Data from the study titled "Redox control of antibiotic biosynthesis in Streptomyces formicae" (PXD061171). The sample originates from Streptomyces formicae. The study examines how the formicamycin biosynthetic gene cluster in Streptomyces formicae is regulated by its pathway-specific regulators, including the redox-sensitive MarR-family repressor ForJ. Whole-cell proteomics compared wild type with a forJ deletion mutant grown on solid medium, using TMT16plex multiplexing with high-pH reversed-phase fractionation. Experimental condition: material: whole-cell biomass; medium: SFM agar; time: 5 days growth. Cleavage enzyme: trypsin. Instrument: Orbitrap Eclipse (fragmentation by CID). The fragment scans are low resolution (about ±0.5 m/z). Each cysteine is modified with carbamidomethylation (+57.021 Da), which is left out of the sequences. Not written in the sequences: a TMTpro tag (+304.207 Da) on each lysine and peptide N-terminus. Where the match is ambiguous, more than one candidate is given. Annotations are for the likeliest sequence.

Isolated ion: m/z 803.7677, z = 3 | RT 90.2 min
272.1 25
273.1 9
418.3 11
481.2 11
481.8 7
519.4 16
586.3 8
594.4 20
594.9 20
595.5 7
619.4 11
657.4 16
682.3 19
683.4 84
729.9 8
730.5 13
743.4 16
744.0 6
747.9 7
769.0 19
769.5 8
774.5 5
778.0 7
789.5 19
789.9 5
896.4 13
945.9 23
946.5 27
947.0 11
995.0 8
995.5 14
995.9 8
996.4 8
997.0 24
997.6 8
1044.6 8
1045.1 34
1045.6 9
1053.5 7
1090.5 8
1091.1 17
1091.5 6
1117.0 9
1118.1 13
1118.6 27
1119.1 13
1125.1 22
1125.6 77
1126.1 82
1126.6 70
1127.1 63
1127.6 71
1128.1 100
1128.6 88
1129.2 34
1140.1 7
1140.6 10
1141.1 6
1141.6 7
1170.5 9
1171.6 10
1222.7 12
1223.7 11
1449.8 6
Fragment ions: y5 (619.4), y8++ +RGE (481.2), y9 +E (1090.5), y10++ +P (594.4), y16++ (946.5), b1 +L (418.3), b2 +T (519.4), b8 (1222.7), b13++ (896.4), b15++ +VV (995.5), b16++ +V (1044.6), b17++ +F (1118.6), y6-H2O (730.5), a4 (774.5), b8 iso1 (1223.7)
Potential peptides:
* LTPWFGSEPERGEVVVFR, probability 90%
Modified residues: only the fixed ones | Theoretical neutral mass: 2408.2813 Da | Error: -0.0 ppm | Explained intensity: 15% | Bonds covered: 9 of 17 | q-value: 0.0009 | Protein's organism: Streptomyces formicae